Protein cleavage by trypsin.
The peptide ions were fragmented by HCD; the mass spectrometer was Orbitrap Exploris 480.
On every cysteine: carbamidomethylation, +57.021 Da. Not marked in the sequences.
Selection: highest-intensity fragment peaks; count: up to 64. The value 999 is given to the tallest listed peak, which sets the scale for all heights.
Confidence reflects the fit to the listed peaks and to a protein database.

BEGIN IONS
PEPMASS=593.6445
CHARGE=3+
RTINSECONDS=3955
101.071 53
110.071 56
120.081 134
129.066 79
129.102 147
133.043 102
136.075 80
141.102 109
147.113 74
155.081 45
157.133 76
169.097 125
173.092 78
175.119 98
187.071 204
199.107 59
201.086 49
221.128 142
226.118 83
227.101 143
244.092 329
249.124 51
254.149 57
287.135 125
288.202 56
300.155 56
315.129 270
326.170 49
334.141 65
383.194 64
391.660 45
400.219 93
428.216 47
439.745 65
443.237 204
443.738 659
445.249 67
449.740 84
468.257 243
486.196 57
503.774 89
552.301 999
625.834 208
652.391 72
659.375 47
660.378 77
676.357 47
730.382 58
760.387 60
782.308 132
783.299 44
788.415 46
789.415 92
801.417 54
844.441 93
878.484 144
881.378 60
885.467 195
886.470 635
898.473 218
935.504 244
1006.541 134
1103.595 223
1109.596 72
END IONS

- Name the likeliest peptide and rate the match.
  AGDAITFPAGPEGAHVIR
Est. probability: 99%
Competing matches: none close

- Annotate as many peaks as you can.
  552.301 is y11 2+; 244.092 is b3; 315.129 is b4; 935.504 is y9; 468.257 is y9 2+; 1103.595 is y11; 625.834 is y12 2+; 187.071 is internal-DA; 878.484 is y8; 227.101 is internal-PE; 221.128 is internal-TF-CO; 1006.541 is y10; 120.081 is F immonium; 169.097 is internal-PA; 287.135 is a4; 141.102 is internal-PA-CO; 175.119 is y1; 400.219 is a5; 503.774 is y10 2+; 226.118 is internal-PAG; 129.066 is b2; 652.391 is y6; 439.745 is y8 2+; 199.107 is internal-PE-CO; 300.155 is internal-DAI; 288.202 is y2; 110.071 is H immonium; 101.071 is a2; 249.124 is internal-TF; 428.216 is b5; 676.357 is y13 2+; 155.081 is internal-GP
Probably co-isolated: HLGPDM(ox)DVPAGDIGVGGR (3+), giving 445.249 is y5; 730.382 is y8; 782.308 is b7; 801.417 is y9; 881.378 is b8; 898.473 is y10